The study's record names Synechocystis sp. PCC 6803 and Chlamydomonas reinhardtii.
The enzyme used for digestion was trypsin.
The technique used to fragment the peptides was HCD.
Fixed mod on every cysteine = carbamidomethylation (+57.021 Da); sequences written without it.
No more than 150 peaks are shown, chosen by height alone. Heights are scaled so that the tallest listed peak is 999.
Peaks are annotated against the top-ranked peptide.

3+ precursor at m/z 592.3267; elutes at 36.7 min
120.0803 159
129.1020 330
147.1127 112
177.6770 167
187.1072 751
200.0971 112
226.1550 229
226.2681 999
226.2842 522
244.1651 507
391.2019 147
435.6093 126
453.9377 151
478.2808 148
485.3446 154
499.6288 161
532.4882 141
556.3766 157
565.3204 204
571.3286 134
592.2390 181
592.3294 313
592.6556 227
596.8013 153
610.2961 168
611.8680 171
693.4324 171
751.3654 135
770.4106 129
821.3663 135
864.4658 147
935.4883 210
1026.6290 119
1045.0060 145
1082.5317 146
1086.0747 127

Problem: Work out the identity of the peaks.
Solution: 129.1020 -> y1-H2O, 147.1127 -> y1, 187.1072 -> a2, 226.1550 -> y2-H2O, 244.1651 -> y2, 485.3446 -> y4, 556.3766 -> y5, 610.2961 -> b11++, 611.8680 -> y11++, 693.4324 -> y6, 751.3654 -> b7, 864.4658 -> b8, 935.4883 -> b9, 1082.5317 -> b10

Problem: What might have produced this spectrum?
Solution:
- DVSNHVVLAM(+15.99)HALKPK: 99%